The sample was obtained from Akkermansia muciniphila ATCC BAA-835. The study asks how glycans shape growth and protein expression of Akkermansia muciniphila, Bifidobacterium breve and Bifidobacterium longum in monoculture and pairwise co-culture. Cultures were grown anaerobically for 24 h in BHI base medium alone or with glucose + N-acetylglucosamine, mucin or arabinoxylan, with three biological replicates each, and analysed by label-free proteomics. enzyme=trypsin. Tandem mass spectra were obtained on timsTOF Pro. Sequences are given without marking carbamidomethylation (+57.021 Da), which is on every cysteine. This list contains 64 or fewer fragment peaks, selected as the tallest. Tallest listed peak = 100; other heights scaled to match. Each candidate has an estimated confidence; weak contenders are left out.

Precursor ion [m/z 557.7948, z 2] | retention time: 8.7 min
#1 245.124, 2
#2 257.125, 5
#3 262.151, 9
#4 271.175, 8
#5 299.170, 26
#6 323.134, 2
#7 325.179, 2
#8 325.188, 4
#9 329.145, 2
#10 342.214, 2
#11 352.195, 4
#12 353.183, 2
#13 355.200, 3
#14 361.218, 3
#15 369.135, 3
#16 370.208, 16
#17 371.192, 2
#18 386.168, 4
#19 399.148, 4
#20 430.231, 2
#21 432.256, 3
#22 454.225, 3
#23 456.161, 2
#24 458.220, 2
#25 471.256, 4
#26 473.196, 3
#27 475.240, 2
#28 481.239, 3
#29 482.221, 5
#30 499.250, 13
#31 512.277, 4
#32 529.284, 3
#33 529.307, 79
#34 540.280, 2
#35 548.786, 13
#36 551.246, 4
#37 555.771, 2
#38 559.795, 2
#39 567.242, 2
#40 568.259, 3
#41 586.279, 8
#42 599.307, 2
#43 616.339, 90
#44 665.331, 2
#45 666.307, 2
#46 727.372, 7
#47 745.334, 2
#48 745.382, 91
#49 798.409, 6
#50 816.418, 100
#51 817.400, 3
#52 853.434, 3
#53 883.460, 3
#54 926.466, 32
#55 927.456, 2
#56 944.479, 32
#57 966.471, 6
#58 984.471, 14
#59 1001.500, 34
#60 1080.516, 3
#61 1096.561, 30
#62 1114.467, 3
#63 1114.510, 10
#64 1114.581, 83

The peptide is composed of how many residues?
A total of 11 residues.

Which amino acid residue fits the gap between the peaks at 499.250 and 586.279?
Subtraction gives 87.029, which matches the residue mass of serine (S) (87.032).

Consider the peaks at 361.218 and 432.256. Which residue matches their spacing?
The gap amounts to 71.038; the matching residue is alanine (A) at residue mass 71.037.

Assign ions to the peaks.
262.151: y2 +SR, 361.218: y3 +V, 432.256: y4 +A, 529.307: y5 +P, 616.339: y6 +S, 745.382: y7 +E, 816.418: y8 +A, 944.479: y9 +Q, 1001.500: y10 +G, 299.170: b3 +LGQ, 370.208: b4 +A, 499.250: b5 +E, 586.279: b6 +S, 853.434: b9 +PAV, 245.124: y2-NH3, 512.277: y5-NH3, 599.307: y6-NH3, 727.372: y7-H2O, 798.409: y8-H2O, 926.466: y9-H2O, 927.456: y9-NH3, 984.471: y10-NH3, 352.195: b4-H2O, 353.183: b4-NH3, 481.239: b5-H2O, 482.221: b5-NH3, 666.307: b7-NH3, 271.175: a3, 342.214: a4, 471.256: a5, 548.786: p-H2O²⁺, 1114.581: p, 257.125: internal GQA, 329.145: internal QAE, 386.168: internal GQAE

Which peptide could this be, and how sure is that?
#1 LGQAESPAVSR - 0.90

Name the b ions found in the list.
b3, b4, b5, b6 and b9.

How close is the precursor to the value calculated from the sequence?
Theory gives m/z 557.7962; the error is then -2.5 ppm.